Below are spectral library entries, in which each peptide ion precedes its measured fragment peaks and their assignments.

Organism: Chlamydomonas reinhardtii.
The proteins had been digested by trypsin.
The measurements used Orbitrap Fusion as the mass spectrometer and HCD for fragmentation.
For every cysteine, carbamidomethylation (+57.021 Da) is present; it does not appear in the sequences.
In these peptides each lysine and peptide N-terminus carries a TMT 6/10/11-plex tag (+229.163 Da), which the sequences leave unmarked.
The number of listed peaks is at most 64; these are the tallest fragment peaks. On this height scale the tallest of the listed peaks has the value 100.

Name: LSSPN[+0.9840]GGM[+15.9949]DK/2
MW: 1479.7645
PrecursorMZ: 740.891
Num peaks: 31
230.170 7 whole tag
273.213 2
315.260 3 a1+
343.255 5 b1+
376.276 8 y1+
430.287 4 b2+
489.324 2 a3+
491.305 1 y2+
517.320 6 b3+
632.382 2
688.384 13 y5-CH4SO+
699.887 2
701.406 1 a5+
708.393 9
708.891 100 prec-CH4SO++
729.399 17 b5+
731.887 3 prec-H2O++
733.380 3
752.383 7 y5+
803.411 2 y6-CH4SO+
867.411 1 y6+
900.465 6 y7-CH4SO+
964.461 3 y7+
987.496 4 y8-CH4SO+
1041.508 4 b9-CH4SO+
1074.529 4 y9-CH4SO+
1105.503 2 b9+
1138.525 2 y9+
1187.621 1
1259.646 7
1323.645 4
P(correct): 0.99

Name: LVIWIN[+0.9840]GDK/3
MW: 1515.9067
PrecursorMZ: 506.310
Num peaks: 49
145.061 3 internal N[+0.9840]G-CO
159.092 33 Imm-W
170.060 3
173.056 5 internal N[+0.9840]G
173.464 2
173.483 1
187.087 10
198.087 1
229.119 1 internal IN[+0.9840]
230.171 10 whole tag
246.155 2 y2++
255.150 1
272.176 3 internal IW-CO
288.082 2 internal N[+0.9840]GD
300.172 1 internal IW
315.260 2 a1+
332.180 3 y4++
343.254 11 b1+
371.249 2
375.273 1
376.276 28 y1+
388.721 2 y5++
414.329 4 a2+
441.327 2
442.323 36 b2+
491.303 17 y2+
527.412 8 a3+
547.323 1
548.325 26 y3+
554.408 4
555.408 96 b3+
572.434 3
612.429 7
617.343 2
618.333 1
624.429 3
645.343 9 y4-H2O+
646.330 7 y4-NH3+
662.346 4
663.352 100 y4+
697.506 6
713.492 13 a4+
725.515 5
740.485 3
741.488 55 b4+
758.429 2 y5-H2O+
759.418 1
776.437 14 y5+
854.573 4 b5+
P(correct): 0.99